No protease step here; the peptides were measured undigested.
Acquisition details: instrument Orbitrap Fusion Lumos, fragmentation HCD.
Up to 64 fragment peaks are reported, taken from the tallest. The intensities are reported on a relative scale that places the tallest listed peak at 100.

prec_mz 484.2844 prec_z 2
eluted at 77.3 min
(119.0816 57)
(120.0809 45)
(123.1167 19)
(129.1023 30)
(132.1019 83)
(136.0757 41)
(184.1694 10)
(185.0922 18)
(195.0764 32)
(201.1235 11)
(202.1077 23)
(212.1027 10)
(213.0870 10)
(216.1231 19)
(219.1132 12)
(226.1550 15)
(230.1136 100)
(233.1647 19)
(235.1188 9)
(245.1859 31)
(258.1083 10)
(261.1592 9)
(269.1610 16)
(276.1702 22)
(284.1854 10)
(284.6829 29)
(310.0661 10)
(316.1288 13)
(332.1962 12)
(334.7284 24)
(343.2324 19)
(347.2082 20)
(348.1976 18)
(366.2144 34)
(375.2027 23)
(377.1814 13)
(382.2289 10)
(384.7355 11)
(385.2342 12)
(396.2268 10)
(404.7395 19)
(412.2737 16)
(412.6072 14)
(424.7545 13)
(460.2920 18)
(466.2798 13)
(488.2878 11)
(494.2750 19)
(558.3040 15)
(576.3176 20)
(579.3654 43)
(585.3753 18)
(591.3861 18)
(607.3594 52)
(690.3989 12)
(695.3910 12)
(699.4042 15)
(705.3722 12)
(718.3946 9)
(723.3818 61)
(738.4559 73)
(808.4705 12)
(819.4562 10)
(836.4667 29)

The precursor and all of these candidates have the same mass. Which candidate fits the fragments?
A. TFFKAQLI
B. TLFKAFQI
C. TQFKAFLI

(C)

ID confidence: 99%
Annotated peaks:
120.0809  imm(F)
132.1019  y1
212.1027  b2-H2O
213.0870  b2-NH3
230.1136  b2
245.1859  y2
332.1962  int(AFL)
347.2082  int(FKA)
377.1814  b3
460.2920  int(KAFL)
494.2750  int(FKAF)
558.3040  b5-H2O
576.3176  b5
591.3861  y5
695.3910  a6
705.3722  b6-H2O
723.3818  b6
738.4559  y6
808.4705  a7
836.4667  b7